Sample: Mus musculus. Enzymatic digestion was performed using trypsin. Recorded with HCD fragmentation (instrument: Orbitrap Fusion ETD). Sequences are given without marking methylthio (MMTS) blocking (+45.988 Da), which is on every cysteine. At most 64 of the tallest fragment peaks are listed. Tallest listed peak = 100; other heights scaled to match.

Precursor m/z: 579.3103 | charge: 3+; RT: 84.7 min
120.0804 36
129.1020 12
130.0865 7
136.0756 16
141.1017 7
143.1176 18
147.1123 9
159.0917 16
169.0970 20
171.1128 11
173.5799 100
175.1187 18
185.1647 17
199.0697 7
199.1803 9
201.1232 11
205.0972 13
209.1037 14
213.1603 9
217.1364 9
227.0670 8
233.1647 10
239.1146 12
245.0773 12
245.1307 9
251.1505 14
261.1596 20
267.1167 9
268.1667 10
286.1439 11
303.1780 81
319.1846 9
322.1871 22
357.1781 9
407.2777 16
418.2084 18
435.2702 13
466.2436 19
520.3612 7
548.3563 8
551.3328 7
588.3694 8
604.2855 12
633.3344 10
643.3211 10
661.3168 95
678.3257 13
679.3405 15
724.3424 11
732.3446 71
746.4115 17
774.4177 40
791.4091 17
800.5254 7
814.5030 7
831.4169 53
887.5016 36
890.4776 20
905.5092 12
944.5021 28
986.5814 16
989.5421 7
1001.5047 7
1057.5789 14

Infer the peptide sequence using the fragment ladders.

The precursor at m/z 579.3103, charge 3+, has a neutral mass of 1734.909 Da.

y series, read from the C-terminus, beginning at water plus a proton (19.018):
y1 175.1187: +156.1009 = R
y2 303.1780: +128.0593 = Q
y3 418.2084: +115.0304 = D
y4 604.2855: +186.0771 = W
y5 661.3168: +57.0313 = G
y6 732.3446: +71.0278 = A
y7 831.4169: +99.0723 = V
y8 944.5021: +113.0852 = L/I
y9 1057.5789: +113.0768 = L/I
Remaining mass between the last y ion and MH+: 678.34 = a gap, left open

From the N-terminus, the b series, with one proton (1.007) as its origin:
b2 245.0773: +244.0700 = perhaps D + E, or M(+15.99) + P (order unknown)
b(n) 679.3405: +434.2632 = a gap, left open
b(n) 905.5092: +226.1687 = a gap consistent with L/I + L/I

Sequence with mass gaps: <gap 244.0700><gap 434.2632>LLVAGWDQR. L = Leu or Ile.

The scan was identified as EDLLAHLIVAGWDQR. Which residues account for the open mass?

Gap 244.0700 -> ED (244.070)
Gap 434.2632 -> LLAH (434.264)
Whole peptide: calculated 1734.905 Da, measured 1734.909.

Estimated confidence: 99%
Fragment annotation:
143.1176	int. VA-CO
159.0917	Imm-W
171.1128	int. VA
175.1187	y1
185.1647	int. IV-CO
209.1037	int. AH
213.1603	int. IV
227.0670	b2-H2O
245.0773	b2
251.1505	int. HL
303.1780	y2
322.1871	int. LAH
418.2084	y3
435.2702	int. LLAH
604.2855	y4
633.3344	y11++
661.3168	y5
679.3405	b6
732.3446	y6
774.4177	b7-H2O
831.4169	y7
887.5016	b8-H2O
905.5092	b8
944.5021	y8
986.5814	b9-H2O
1057.5789	y9